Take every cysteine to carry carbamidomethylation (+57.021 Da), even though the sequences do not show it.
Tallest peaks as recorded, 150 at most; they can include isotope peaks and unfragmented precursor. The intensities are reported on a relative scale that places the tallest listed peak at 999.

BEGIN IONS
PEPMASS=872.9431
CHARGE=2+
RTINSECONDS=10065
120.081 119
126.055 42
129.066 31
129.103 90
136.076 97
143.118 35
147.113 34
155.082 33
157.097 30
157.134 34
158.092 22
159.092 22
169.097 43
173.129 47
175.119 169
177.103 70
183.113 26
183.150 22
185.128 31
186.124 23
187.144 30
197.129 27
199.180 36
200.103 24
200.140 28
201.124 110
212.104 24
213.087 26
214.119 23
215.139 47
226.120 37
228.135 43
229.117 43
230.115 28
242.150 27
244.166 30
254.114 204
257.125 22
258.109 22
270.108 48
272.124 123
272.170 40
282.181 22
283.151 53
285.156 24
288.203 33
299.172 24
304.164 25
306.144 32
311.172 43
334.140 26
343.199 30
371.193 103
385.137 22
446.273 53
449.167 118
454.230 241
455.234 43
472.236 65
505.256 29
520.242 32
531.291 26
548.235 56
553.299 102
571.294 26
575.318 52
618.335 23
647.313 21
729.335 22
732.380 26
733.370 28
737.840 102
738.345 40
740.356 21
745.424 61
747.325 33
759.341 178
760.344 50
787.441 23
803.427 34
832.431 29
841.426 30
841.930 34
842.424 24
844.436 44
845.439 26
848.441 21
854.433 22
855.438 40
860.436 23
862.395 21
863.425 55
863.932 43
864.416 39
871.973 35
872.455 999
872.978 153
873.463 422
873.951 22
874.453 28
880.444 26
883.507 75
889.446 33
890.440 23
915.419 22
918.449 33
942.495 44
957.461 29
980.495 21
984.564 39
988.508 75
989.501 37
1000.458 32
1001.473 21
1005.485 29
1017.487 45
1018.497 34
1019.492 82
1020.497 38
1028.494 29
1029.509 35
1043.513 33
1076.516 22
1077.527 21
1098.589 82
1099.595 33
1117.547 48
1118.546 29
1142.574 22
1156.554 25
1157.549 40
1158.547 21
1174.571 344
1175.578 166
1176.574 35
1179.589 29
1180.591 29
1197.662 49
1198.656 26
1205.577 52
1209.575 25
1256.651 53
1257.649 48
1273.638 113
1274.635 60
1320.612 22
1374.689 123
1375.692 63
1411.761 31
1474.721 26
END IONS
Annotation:
175.119  y(1)
288.203  y(2)
446.273  y(4)
575.318  y(5)
745.424  y(7)
988.508  y(9)
1117.547  y(10)
1174.571  y(11)
1273.638  y(12)
1374.689  y(13)
272.124  b(2)
371.193  b(3)
472.236  b(4)
1000.458  b(9)
158.092  y(1)-NH3
1156.554  y(11)-H2O
1157.549  y(11)-NH3
254.114  b(2)-H2O
454.230  b(4)-H2O
553.299  b(5)-H2O
343.199  a(3)
455.234  b(4)-H2O+i
1118.546  y(10)+i
1158.547  y(11)-NH3+i
1175.578  y(11)+i
1176.574  y(11)+2i
1274.635  y(12)+i
1375.692  y(13)+i
Ranked matches:
1) (+42.01)-TQVTVGENEGIESALR (firm, 99%)
Modifications: acetylation on the N-terminus
Theoretical neutral mass: 1743.8639 Da
Mass error: +4.4 ppm
Bonds covered: 11 of 15

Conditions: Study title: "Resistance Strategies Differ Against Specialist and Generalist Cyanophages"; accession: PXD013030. Sample conditions: organism: Synechococcus; treatment: cyanophage infection. Peptides were generated by digestion with trypsin. Acquisition: HCD on Q Exactive.